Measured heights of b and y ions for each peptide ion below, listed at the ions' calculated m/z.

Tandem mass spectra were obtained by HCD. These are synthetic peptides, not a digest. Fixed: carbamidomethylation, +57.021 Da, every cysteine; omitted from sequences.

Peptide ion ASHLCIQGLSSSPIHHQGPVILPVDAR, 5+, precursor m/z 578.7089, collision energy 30
175.1190 4 y1
246.1561 34 y2
279.1557 30 y5++
296.1353 5 b3
335.6978 5 y6++
361.1830 12 y3
409.2194 4 b4
434.2107 4 b8++
460.2514 9 y4
490.7527 4 b9++
534.2687 2 b10++
557.3042 100 y5
569.2501 11 b5
637.3463 1 y18+++
637.6478 9 b18+++
669.9988 8 b19+++
670.3882 11 y6
682.3341 10 b6
703.0215 35 b20+++
740.7162 6 b21+++
783.4723 4 y7
810.3927 5 b7
824.9677 3 y15++
863.4281 5 b16++
867.4141 13 b8
927.4574 3 b17++
955.5157 2 y18++
980.4982 2 b9
1054.0287 7 b20++

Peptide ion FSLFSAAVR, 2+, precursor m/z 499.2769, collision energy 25
175.1190 4 y1
235.1077 41 b2
274.1874 3 y2
325.6847 3 y6++
345.2245 8 y3
348.1918 21 b3
382.2267 11 y7++
416.2616 20 y4
425.7427 1 y8++
495.2602 4 b4
503.2936 92 y5
582.2922 1 b5
650.3621 100 y6
653.3293 1 b6
724.3665 1 b7
763.4461 57 y7
850.4781 26 y8

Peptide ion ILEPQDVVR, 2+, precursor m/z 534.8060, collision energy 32
175.1190 7 y1
227.1754 39 b2
274.1874 5 y2
308.6743 1 y5++
356.2180 5 b3
357.2007 34 y6++
373.2558 8 y3
421.7220 1 y7++
488.2827 9 y4
616.3413 6 y5
696.3563 2 b6
713.3940 100 y6
842.4366 46 y7
955.5208 12 y8

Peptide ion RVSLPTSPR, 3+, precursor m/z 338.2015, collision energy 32
136.5895 2 y2++
175.1190 31 y1
256.1768 21 b2
272.1717 24 y2
279.1557 8 y5++
343.2088 100 b3
359.2037 29 y3
456.2929 50 b4
460.2514 58 y4
557.3042 31 y5

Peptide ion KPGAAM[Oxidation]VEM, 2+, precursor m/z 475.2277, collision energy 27
150.0583 72 y1
226.1550 6 b2
279.1009 10 y2
283.1765 1 b3
286.6467 40 b6++
336.1809 13 b7++
354.2136 6 b4
378.1693 2 y3
400.7022 17 b8++
425.2507 11 b5
525.2047 1 y4
572.2861 69 b6
671.3545 100 b7
800.3971 75 b8